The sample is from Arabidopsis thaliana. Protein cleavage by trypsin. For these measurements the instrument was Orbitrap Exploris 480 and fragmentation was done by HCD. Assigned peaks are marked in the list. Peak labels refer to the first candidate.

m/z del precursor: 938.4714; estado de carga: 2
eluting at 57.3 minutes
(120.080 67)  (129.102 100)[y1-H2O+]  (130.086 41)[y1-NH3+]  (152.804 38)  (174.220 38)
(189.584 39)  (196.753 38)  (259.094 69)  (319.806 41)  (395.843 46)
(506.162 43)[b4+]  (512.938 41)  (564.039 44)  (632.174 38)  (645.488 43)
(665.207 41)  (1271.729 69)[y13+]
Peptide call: NDEM[+15.9949]VGISELAALIAGEK (confidence 60%)
Neutral mass: 1874.928 Da